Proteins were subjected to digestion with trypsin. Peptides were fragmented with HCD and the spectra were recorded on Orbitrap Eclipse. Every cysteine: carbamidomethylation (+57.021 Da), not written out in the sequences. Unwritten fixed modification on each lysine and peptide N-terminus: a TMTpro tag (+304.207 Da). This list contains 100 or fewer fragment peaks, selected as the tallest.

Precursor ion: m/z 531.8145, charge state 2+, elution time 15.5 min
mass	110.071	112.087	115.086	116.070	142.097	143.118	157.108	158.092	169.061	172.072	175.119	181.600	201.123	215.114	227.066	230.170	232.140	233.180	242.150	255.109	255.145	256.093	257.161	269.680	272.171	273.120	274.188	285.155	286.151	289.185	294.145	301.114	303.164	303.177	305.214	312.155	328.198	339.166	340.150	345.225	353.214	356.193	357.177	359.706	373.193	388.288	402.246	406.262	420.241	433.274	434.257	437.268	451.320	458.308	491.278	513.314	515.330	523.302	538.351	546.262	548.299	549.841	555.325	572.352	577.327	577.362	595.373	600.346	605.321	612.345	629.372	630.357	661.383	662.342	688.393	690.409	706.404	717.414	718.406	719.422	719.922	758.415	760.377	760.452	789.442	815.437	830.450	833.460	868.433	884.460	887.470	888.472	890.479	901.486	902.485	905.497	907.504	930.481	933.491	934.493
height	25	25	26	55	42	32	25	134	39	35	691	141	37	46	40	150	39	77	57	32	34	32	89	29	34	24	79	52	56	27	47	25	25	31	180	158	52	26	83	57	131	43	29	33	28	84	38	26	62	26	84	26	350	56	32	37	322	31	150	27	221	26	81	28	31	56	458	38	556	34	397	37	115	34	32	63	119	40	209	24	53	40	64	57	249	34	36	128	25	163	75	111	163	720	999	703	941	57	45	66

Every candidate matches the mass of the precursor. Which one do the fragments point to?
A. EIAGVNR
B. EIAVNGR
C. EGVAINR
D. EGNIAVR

Candidate D: EGNIAVR. Totals of matched b and y ions: 3 for A, 4 for B, 7 for C and 11 for D.

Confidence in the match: 99%
Assignments:
112.09  R-NH3 immonium
157.11  y1-H2O+
158.09  y1-NH3+
175.12  y1+
257.16  y2-NH3+
274.19  y2+
285.16  int. GNI
305.21  intact tag
328.20  y3-NH3+
345.23  y3+
356.19  int. GNIA
406.26  a1+
434.26  b1+
458.31  y4+
491.28  b2+
523.30  p-NH3++
555.33  y5-NH3+
572.35  y5+
577.33  a3+
605.32  b3+
612.35  y6-NH3+
629.37  y6+
690.41  a4+
718.41  b4+
789.44  b5+